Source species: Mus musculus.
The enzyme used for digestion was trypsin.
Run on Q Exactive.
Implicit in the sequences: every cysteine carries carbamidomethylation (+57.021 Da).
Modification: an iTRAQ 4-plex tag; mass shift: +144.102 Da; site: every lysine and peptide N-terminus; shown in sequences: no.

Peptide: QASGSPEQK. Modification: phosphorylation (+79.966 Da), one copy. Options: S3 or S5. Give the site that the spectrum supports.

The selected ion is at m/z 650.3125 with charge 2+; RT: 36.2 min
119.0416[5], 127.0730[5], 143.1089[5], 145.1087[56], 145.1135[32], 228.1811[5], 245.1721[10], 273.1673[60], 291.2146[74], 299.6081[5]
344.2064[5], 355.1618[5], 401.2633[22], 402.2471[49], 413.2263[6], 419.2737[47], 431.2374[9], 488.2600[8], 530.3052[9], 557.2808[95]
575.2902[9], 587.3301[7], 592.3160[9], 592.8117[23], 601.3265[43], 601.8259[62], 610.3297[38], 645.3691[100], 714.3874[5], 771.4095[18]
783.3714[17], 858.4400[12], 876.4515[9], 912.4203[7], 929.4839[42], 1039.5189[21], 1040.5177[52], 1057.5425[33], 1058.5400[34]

The site is S5: QASGS(+79.97)PEQK. What is seen for b3 at 431.2374 and b4 at 488.2600 fits S5 and does not fit S3.

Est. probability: 99%
Assignments: tag ion = 145.1087 | a1 = 245.1721 | b1 = 273.1673 | y1 = 291.2146 | b2 = 344.2064 | internal-PEQ = 355.1618 | y2-18 = 401.2633 | y2-17 = 402.2471 | b3-18 = 413.2263 | y2 = 419.2737 | b3 = 431.2374 | b4 = 488.2600 | y3-18 = 530.3052 | b5-98 = 557.2808 | prec-98^2 = 601.3265 | prec-98^2 iso1 = 601.8259 | y4 = 645.3691 | y5-98 = 714.3874 | y6-98 = 771.4095 | b7-98 = 783.3714 | y7-98 = 858.4400 | y8-98 = 929.4839